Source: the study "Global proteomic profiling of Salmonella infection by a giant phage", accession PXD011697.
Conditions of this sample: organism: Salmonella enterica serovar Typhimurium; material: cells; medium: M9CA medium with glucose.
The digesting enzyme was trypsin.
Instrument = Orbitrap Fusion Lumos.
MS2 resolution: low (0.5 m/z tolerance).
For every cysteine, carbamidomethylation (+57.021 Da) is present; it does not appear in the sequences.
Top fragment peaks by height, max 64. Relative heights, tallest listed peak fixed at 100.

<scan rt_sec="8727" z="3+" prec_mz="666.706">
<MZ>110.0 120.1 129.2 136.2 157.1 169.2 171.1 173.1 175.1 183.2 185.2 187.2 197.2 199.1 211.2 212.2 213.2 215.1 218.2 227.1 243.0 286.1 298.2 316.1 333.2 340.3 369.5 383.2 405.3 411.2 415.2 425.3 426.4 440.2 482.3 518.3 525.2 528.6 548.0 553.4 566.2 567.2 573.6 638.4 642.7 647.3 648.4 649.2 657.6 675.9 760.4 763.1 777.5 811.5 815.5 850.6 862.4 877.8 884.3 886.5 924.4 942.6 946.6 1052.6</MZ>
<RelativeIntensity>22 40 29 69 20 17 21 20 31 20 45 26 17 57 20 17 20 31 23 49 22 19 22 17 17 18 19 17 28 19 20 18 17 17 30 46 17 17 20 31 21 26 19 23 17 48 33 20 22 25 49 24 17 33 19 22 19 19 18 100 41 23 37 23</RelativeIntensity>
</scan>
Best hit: LLALRDELQGELEIVMR
Match confidence: 99%
Molecular formula: C87H152N24O27S
Calculated mass: 1997.0979 Da
Share of listed intensity explained: 37%
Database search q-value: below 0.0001
Precursor neutral mass: 1997.096 Da
Order not fixed by the main ion series: D6-E7, G10-E11, V15-M16
Peak annotations: 157.1 [y1-H2O] | 175.1 [y1] | 199.1 [a2] | 227.1 [b2] | 298.2 [b3] | 383.2 [a4] | 405.3 [y3] | 411.2 [b4] | 518.3 [y4] | 567.2 [b5] | 647.3 [y5] | 760.4 [y6] | 811.5 [b7] | 886.5 [y15++] | 924.4 [b8] | 946.6 [y8] | 1052.6 [b9]